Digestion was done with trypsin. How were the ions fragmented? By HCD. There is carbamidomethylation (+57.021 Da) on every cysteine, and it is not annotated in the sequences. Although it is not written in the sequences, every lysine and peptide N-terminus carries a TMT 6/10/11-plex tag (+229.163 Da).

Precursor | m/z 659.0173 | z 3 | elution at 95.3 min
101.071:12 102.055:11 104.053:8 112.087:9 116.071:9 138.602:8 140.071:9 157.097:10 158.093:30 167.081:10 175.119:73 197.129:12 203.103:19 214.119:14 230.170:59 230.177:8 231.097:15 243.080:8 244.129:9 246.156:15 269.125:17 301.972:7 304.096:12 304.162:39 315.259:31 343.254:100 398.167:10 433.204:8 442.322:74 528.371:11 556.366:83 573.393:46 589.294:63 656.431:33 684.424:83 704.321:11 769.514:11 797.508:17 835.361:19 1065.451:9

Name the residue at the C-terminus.
Residue: arginine (R).

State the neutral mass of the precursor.
1974.030 Da, i.e. (m/z − 1.00728) × 3.

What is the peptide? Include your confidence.
1. IVNQLLTEMDGVEER (confidence 0.99)

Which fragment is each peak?
101.071 (imm. Q); 102.055 (imm. E); 104.053 (imm. M); 112.087 (imm. R-NH3); 157.097 (internal GV); 158.093 (y1-NH3); 175.119 (y1); 203.103 (internal TE-CO); 214.119 (internal VN); 230.170 (whole tag); 231.097 (internal TE); 304.096 (internal MDG); 304.162 (y2); 315.259 (a1); 343.254 (b1); 433.204 (y3); 442.322 (b2); 528.371 (a3); 556.366 (b3); 589.294 (y5); 656.431 (a4); 684.424 (b4); 704.321 (y6); 769.514 (a5); 797.508 (b5); 835.361 (y7); 1065.451 (y9)